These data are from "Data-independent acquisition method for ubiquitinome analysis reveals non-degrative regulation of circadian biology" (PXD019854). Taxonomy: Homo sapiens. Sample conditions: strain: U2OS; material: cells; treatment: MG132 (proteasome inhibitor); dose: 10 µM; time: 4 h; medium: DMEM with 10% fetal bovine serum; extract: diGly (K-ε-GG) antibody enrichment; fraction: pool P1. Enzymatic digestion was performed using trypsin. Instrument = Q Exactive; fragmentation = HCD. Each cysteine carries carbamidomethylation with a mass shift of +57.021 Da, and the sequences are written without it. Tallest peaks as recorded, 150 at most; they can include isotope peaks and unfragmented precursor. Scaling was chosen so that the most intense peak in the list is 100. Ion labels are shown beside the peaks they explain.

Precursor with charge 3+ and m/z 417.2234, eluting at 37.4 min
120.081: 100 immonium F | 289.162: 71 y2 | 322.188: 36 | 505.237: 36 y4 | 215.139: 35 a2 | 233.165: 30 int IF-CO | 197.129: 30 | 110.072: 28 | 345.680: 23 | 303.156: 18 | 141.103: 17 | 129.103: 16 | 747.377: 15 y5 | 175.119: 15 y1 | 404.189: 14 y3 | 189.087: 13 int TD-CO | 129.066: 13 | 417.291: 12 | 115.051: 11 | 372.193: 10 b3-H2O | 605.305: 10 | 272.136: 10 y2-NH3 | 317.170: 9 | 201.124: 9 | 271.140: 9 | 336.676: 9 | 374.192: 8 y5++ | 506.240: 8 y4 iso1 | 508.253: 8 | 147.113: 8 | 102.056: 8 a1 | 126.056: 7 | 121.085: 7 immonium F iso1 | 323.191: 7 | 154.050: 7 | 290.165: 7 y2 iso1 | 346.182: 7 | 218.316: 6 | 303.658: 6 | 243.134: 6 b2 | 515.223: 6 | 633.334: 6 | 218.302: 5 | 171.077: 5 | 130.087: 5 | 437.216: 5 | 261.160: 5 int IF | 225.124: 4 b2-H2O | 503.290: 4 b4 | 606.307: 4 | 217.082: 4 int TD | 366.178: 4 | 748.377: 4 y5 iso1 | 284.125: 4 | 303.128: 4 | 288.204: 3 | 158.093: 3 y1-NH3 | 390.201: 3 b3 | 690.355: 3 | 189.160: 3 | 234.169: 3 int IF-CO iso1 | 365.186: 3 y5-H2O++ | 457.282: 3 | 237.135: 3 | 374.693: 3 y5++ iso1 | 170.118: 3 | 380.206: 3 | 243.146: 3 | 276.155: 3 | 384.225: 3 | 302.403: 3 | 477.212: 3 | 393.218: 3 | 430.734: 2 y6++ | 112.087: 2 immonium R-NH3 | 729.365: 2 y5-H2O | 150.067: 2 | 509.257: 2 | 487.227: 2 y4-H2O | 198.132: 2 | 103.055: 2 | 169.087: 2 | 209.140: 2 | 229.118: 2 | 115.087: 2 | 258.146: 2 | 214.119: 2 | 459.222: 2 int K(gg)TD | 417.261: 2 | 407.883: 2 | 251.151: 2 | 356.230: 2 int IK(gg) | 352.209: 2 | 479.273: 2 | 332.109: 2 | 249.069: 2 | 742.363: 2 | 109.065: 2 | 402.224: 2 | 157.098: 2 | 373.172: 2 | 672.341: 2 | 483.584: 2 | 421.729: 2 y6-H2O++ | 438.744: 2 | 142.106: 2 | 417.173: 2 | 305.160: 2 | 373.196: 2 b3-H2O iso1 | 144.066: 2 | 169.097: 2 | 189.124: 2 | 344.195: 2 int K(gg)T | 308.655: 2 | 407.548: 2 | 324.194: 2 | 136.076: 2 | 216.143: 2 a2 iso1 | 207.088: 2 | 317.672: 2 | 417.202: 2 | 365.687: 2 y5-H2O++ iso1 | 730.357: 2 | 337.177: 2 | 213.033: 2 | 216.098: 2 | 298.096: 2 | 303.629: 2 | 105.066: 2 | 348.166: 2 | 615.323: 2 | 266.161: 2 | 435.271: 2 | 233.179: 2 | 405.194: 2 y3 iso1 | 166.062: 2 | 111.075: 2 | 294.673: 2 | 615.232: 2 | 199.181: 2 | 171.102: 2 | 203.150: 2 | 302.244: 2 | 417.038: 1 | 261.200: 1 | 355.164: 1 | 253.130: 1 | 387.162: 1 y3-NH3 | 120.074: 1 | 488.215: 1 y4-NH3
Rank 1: EIFIK(gg)TDNR
Conf.: 99%
Modified residues: a diglycine remnant of ubiquitin on K5 | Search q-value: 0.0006 | Protein: AMP deaminase 2 (AMPD2, Q01433) | Protein positions: 450-458 | Species: Homo sapiens